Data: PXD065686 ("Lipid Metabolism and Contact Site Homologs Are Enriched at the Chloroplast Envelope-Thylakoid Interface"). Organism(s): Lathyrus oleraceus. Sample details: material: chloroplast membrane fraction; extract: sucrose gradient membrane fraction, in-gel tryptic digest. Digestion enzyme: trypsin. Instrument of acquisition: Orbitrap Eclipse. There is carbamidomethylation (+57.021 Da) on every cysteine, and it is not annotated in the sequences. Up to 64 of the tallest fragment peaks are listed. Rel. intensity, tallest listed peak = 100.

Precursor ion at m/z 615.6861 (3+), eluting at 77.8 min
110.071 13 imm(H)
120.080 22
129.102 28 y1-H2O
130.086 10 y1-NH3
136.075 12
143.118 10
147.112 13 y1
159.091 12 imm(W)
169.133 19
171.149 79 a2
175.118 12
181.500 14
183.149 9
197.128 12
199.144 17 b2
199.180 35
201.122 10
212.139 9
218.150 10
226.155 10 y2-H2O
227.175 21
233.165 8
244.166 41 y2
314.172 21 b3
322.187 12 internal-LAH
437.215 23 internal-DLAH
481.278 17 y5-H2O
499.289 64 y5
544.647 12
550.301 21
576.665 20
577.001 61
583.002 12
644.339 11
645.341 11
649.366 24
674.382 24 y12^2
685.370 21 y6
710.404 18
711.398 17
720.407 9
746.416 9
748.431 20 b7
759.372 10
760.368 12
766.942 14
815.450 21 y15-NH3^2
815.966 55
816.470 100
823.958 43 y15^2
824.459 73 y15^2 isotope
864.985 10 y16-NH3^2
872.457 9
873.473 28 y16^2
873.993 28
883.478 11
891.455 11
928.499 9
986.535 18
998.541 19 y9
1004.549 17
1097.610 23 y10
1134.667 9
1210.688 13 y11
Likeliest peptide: VVDLAHLVANKWPGTPK
Confidence: 0.99
PTMs: none
Calculated monoisotopic mass: 1844.0309 Da
Intensity explained: 47%
Precursor neutral mass: 1844.036 Da
Residues the ladder does not order: L4-A5, A9-K11, P13-T15